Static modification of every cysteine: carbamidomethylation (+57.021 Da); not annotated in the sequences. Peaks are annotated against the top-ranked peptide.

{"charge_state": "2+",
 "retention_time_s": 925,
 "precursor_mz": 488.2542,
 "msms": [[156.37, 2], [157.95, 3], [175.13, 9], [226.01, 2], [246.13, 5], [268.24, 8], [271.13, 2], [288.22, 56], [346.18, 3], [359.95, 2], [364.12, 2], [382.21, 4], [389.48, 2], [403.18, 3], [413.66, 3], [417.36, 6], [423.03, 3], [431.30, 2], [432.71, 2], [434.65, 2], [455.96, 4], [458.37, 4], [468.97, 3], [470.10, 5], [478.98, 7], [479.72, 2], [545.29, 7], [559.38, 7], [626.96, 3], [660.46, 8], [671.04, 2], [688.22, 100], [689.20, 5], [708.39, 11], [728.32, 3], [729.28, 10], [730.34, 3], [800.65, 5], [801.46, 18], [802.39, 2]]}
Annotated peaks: 175.13 [y_1], 268.24 [b_2], 288.22 [y_2], 403.18 [a_3], 417.36 [y_3], 431.30 [b_3], 545.29 [y_4], 559.38 [b_4], 688.22 [b_5], 689.20 [b_5 iso1], 708.39 [y_5], 801.46 [b_6], 802.39 [b_6 iso1]
Putative peptide: (pyro)-QRYQEIR
Confidence: near certain, 99%
Formula: C42H66N14O13 | Precursor error: +0.5 ppm | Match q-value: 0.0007 | Source protein: Rhodanese-related sulfurtransferase (C8U37_10719, A0A2T5ILE6) | Residues: 79-85 | Neutral mass: 974.494 Da | Stretches of unproven order: Q1-R2

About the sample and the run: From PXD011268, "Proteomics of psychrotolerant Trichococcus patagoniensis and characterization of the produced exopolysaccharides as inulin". The sample is from Trichococcus patagoniensis. The sample: strain: DSM 18806T; material: cells; treatment: growth at 30 °C; extract: French press lysate, in-gel tryptic digest; fraction: gel slice d. Cleaved with trypsin. Instrument: LTQ Orbitrap, CID. Fragment tolerance: 0.5 m/z.